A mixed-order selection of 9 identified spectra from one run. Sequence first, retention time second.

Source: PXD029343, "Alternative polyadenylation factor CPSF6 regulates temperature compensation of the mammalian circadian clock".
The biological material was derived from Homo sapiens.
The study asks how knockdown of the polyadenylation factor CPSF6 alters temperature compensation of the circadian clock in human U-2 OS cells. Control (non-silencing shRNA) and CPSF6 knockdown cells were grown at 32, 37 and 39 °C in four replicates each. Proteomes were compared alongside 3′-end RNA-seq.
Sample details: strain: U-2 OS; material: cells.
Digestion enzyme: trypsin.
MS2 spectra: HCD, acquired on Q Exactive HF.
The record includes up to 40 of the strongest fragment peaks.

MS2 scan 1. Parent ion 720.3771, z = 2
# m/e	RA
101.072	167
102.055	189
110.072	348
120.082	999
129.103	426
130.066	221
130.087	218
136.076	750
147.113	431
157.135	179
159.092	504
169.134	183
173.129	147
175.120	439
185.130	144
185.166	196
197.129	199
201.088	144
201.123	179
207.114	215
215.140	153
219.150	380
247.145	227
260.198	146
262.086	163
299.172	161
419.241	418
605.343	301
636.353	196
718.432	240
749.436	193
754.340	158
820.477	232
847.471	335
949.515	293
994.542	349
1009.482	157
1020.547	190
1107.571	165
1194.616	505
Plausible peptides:
  IANM(ox)FELSVPFR: very strong, 99%
Annotation: 120.08 [Imm-F], 175.12 [y1], 419.24 [y3], 994.54 [y8], 847.47 [y7], 605.34 [y5], 718.43 [y6], 102.06 [Imm-E], 157.14 [a2], 299.17 [b3], 185.13 [b2]
Elution time: 83.6 minutes

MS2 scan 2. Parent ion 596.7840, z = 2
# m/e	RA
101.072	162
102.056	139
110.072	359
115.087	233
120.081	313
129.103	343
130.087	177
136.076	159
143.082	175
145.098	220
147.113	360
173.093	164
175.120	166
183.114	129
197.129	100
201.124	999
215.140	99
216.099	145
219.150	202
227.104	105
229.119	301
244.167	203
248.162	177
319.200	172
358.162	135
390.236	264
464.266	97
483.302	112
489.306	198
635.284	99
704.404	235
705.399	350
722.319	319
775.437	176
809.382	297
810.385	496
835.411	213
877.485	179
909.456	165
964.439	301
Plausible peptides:
  DIEISTEEEK: very strong, 99%
Annotation: 201.12 [a2], 147.11 [y1], 129.10 [y1-H2O], 722.32 [y6], 229.12 [b2], 964.44 [y8], 835.41 [y7], 130.09 [y1-NH3], 102.06 [Imm-E], 358.16 [b3], 635.28 [y5]
Likely interfering peptide: AALAHSEEVTASQVAATK (3+), giving 143.08 [b2], 248.16 [y2], 319.20 [y3], 390.24 [y4], 489.31 [y5], 775.44 [y8], 809.38 [b8]
Elution time: 35.4 minutes

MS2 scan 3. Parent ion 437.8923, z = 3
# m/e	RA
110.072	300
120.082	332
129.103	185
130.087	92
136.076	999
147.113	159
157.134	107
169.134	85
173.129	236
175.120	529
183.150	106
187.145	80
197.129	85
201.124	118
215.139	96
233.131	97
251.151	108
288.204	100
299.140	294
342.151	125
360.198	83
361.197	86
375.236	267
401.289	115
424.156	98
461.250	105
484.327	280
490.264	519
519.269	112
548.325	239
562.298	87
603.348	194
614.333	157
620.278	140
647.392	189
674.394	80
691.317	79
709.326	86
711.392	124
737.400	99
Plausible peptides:
  DNHGLTALDTVR: strong, 90%
Annotation: 175.12 [y1], 490.26 [y4], 110.07 [Imm-H], 375.24 [y3], 603.35 [y5], 620.28 [b6-H2O], 424.16 [b4], 709.33 [b7], 691.32 [b7-H2O]
Elution time: 44.8 minutes

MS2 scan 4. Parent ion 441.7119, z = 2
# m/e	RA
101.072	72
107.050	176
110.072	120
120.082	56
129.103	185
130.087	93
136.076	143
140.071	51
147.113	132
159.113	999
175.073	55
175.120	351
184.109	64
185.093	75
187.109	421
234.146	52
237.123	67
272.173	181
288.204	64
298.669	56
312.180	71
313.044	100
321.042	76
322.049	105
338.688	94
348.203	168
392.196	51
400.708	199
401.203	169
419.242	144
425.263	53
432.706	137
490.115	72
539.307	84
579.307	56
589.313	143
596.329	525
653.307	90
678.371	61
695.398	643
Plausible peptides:
  QTSM(ox)FPR: very strong, 99%
Annotation: 175.12 [y1], 272.17 [y2], 419.24 [y3], 589.31 [y5-CH4SO], 432.71 [precursor-H2O^2+], 653.31 [y5], 101.07 [a1], 120.08 [Imm-F]
Elution time: 17.3 minutes

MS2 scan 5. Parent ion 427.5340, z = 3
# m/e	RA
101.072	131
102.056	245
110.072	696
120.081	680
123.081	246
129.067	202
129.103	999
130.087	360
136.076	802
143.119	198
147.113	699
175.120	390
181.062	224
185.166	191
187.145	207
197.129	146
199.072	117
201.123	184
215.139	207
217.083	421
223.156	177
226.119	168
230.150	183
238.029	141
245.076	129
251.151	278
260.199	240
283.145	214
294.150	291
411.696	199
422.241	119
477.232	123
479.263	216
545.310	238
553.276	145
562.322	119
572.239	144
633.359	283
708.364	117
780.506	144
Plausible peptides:
  DETIHIYDM(ox)K: very strong, 99%
Annotation: 129.10 [y1-H2O], 136.08 [Imm-Y], 147.11 [y1], 110.07 [Imm-H], 217.08 [a2], 130.09 [y1-NH3], 294.15 [y2], 102.06 [Imm-E], 411.70 [y6^2+], 230.15 [y2-CH4SO], 572.24 [y4], 245.08 [b2]
Elution time: 37.3 minutes

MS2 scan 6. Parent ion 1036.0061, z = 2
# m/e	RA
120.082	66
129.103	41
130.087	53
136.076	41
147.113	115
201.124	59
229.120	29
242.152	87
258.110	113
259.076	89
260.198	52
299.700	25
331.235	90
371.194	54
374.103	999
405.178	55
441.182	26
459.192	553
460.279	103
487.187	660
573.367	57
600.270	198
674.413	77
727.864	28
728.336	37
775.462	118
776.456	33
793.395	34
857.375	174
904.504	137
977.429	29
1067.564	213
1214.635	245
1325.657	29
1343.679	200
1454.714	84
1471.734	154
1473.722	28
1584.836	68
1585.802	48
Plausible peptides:
  (pyro)-QM(ox)DLLQEFYETTLEALK: very strong, 99%
Annotation: 374.10 [b3], 487.19 [b4], 459.19 [a4], 1214.64 [y10], 1067.56 [y9], 1343.68 [y11], 600.27 [b5], 857.38 [b7], 1471.73 [y12], 904.50 [y8], 775.46 [y7], 147.11 [y1], 258.11 [internal-QE], 460.28 [y4], 331.24 [y3], 259.08 [b2], 242.15 [internal-LQ], 1454.71 [y12-NH3], 674.41 [y6], 1584.84 [y13], 120.08 [Imm-F], 201.12 [internal-DL-CO], 573.37 [y5], 405.18 [internal-QEF], 371.19 [internal-LQE], 130.09 [y1-NH3], 260.20 [y2], 136.08 [Imm-Y], 129.10 [y1-H2O], 728.34 [b6], 229.12 [internal-DL], 1325.66 [y11-H2O], 727.86 [y12-NH3^2+]
Elution time: 104.8 minutes

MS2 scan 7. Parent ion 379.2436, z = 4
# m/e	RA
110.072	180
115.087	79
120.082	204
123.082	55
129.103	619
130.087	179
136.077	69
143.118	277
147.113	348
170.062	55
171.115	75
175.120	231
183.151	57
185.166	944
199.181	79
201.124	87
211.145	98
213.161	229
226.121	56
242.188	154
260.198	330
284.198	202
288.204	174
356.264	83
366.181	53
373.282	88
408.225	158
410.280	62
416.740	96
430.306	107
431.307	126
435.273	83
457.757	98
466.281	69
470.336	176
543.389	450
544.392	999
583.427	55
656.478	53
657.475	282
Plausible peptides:
  KLPQVEHVLPLLK: very strong, 99%
Annotation: 129.10 [y1-H2O], 147.11 [y1], 260.20 [y2], 110.07 [Imm-H], 130.09 [y1-NH3], 470.34 [y4], 408.23 [b7-NH3^2+], 242.19 [b2], 457.76 [b8-NH3^2+], 416.74 [b7^2+], 373.28 [y3], 410.28 [y7^2+], 366.18 [internal-VEH]
Elution time: 65.4 minutes

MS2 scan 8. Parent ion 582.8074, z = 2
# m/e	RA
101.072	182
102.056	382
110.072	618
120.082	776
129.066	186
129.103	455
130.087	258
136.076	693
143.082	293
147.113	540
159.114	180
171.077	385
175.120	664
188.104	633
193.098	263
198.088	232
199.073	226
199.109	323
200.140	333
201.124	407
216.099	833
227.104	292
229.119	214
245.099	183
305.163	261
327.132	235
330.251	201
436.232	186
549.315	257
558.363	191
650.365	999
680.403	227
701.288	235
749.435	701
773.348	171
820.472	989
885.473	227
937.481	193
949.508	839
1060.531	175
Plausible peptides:
  NTEAVTLNFR: very strong, 99%
Annotation: 650.37 [y5], 820.47 [y7], 949.51 [y8], 216.10 [b2], 120.08 [Imm-F], 749.44 [y6], 175.12 [y1], 188.10 [a2], 201.12 [internal-VT], 102.06 [Imm-E], 305.16 [y2-NH3], 549.32 [y4], 327.13 [b3-H2O], 198.09 [b2-H2O], 199.07 [b2-NH3], 436.23 [y3]
Elution time: 53.1 minutes

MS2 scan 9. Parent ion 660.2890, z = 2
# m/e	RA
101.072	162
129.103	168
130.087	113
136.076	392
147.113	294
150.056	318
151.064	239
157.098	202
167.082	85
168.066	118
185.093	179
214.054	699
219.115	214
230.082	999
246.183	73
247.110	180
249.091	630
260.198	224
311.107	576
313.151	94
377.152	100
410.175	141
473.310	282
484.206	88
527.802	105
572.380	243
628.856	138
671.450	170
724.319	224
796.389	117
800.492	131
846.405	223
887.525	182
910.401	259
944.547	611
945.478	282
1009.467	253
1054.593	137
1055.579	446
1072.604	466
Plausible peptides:
  YM(ox)VWSDEM(ox)VK: very strong, 99%
Annotation: 311.11 [b2], 136.08 [Imm-Y], 147.11 [y1], 910.40 [y7], 1009.47 [y8], 724.32 [y6], 846.41 [y7-CH4SO], 247.11 [b2-CH4SO], 129.10 [y1-H2O], 410.18 [b3], 130.09 [y1-NH3], 246.18 [y2]
Likely interfering peptide: TM(ox)QGSEVVNVLK (2+), giving 249.09 [b2], 260.20 [y2], 377.15 [b3], 473.31 [y4], 572.38 [y5], 671.45 [y6], 800.49 [y7], 887.53 [y8], 944.55 [y9], 1072.60 [y10]
Elution time: 46.7 minutes